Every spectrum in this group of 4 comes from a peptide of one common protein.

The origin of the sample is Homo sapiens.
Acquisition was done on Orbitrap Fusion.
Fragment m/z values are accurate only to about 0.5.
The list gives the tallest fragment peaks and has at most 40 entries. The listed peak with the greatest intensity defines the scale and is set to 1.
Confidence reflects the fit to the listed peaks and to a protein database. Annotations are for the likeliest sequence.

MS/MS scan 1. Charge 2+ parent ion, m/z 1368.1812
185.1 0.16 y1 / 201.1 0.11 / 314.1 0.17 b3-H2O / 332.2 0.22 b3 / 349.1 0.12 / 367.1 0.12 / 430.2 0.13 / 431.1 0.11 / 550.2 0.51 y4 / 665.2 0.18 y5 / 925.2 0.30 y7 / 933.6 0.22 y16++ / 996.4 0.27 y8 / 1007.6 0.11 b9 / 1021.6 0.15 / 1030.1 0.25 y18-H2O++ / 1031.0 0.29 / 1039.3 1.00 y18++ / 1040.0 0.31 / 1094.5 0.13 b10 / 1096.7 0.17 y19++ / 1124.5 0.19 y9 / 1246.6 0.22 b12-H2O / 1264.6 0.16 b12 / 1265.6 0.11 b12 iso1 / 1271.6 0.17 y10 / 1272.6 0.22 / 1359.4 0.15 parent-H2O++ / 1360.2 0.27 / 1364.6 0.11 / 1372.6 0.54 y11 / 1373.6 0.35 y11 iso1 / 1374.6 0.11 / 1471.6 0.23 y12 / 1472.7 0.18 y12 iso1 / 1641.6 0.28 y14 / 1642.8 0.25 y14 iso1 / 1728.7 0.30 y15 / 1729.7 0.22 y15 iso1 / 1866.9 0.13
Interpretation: IMSLVDPNHSGLVTFQAFIDFMSR[Label:13C(6)15N(4)]
Confidence: 99%

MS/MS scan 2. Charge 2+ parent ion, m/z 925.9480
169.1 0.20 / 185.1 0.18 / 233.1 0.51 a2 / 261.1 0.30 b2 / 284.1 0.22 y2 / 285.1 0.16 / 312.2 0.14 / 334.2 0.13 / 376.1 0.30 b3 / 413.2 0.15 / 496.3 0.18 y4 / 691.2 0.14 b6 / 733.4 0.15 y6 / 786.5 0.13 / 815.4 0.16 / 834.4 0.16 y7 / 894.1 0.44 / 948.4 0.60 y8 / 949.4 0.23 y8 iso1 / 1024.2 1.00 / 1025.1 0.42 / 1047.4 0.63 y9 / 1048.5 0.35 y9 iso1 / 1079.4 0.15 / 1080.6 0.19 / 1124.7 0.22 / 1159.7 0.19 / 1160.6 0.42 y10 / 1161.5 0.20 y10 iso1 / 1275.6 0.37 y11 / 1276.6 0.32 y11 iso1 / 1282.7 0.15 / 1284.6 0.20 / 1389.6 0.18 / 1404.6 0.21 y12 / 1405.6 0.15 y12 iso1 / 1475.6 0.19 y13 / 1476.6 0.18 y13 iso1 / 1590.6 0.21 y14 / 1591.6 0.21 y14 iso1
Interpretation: M[Oxidation]LDAEDIVNTAR[Label:13C(6)15N(4)]PDEK[Label:13C(6)15N(2)]
Confidence: 99%

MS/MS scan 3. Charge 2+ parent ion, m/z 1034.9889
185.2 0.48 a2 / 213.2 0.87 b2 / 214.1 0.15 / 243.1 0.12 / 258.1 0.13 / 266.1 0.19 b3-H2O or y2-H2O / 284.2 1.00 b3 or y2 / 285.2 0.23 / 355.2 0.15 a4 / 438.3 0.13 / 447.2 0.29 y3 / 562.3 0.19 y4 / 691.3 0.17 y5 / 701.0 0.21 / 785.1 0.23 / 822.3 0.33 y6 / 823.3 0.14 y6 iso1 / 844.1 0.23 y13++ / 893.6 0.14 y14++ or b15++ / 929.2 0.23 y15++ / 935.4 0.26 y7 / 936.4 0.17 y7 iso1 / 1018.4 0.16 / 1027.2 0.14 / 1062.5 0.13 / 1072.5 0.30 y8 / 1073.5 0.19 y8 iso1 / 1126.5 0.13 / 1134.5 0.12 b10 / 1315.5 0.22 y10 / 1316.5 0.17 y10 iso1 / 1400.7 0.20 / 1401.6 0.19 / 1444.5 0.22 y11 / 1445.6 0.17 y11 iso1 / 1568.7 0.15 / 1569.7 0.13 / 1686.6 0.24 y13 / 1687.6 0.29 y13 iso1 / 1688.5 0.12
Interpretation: VLAVNQENEHLMEDYEK[Label:13C(6)15N(2)]
Confidence: 99%

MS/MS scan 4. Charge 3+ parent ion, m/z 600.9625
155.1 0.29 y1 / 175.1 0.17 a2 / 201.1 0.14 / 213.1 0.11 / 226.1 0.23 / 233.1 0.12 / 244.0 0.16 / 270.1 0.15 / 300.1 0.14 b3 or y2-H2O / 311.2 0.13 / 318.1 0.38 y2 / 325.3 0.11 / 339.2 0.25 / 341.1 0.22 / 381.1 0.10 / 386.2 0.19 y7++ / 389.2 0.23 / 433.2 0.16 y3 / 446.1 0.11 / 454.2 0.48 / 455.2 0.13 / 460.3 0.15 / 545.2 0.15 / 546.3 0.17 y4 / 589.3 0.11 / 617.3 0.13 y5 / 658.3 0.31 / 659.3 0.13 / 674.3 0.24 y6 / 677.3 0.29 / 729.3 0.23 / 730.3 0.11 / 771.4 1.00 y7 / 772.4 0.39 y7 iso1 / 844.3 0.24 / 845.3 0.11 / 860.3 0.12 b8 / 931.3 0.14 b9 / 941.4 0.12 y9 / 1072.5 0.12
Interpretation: MAPYQGPDAVPGALDYK[Label:13C(6)15N(2)]
Confidence: 99%

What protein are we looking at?
Alpha-actinin-4 (ACTN4, O43707).

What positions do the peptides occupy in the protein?
MLDAEDIVNTARPDEK (240-255), VLAVNQENEHLMEDYEK (284-300), IMSLVDPNHSGLVTFQAFIDFMSR (814-837), MAPYQGPDAVPGALDYK (883-899).

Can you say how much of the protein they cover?
The protein has 911 residues and they cover 74 of them (8%).